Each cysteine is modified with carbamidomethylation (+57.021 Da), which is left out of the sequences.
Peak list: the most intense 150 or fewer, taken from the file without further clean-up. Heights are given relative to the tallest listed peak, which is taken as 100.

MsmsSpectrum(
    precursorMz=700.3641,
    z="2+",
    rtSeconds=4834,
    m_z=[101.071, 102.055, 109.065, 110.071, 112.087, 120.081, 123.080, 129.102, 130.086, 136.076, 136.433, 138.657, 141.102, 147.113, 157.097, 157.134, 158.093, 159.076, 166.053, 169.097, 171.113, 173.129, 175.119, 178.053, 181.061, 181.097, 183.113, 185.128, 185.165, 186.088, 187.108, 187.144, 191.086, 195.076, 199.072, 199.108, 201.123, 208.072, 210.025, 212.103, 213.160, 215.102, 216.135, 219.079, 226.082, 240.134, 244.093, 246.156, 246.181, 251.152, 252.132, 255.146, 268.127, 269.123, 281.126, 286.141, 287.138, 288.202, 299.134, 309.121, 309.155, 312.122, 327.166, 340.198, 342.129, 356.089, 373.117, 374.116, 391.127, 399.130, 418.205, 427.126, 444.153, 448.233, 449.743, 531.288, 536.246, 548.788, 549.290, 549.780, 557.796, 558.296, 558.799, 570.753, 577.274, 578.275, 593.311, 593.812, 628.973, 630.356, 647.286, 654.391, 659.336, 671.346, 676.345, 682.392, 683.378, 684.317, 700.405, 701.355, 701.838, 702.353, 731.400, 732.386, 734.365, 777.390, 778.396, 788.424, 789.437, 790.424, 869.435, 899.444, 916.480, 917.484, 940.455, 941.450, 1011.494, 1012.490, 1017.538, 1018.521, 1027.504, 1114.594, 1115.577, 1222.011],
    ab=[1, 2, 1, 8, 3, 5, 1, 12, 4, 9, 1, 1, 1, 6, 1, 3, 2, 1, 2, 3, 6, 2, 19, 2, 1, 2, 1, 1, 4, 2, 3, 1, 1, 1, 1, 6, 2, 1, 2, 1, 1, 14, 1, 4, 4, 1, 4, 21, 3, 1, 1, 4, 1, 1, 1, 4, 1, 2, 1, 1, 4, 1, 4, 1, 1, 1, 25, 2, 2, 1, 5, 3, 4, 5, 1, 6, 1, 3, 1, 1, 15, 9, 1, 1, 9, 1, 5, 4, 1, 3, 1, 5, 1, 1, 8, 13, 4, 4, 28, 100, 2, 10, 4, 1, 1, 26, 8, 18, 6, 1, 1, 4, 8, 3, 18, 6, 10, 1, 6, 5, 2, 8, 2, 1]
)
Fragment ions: 175.119: y1, 246.156: y2, 418.205: y4, 531.288: y5, 630.356: y6, 731.400: y7, 788.424: y8, 916.480: y9, 1017.538: y10, 1114.594: y11, 557.796: y11++, 593.311: y12++, 215.102: b2, 286.141: b3, 869.435: b9, 158.093: y1-NH3, 899.444: y9-NH3, 449.743: y9-H2O++, 548.788: y11-H2O++, 268.127: b3-H2O, 187.108: a2, 309.155: internal PTQ-H2O, 327.166: internal PTQ, 101.071: Q immonium, 112.087: R-NH3 immonium, 549.290: y11-H2O++ isotope, 558.296: y11++ isotope, 558.799: y11++ 2nd isotope, 593.812: y12++ isotope, 917.484: y9 isotope
Candidate peptides:
1) VDAPTQGTVLGDAR: 99%
Modified residues: none; Bonds covered: 11 of 13; Species: Homo sapiens; Precursor neutral mass: 1398.714 Da
Likely also present: ENM(ox)AYTVECLR/2 at m/z 701.31, with 244.093: b2, 288.202: y2, 391.127: b3, 448.233: y3, 577.274: y4, 676.345: y5, 777.390: y6, 940.455: y7, 1011.494: y8

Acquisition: Sampled organism(s): Homo sapiens. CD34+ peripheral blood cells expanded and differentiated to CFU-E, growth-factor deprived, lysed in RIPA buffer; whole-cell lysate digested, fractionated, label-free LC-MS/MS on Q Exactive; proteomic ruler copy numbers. Experimental condition: strain: primary erythroid progenitor (CFU-E) cells; material: whole cell lysate; clinical group: healthy donor; treatment: unstimulated, growth factor deprived; method: label-free LC-MS/MS, Q Exactive. Frag. method: HCD.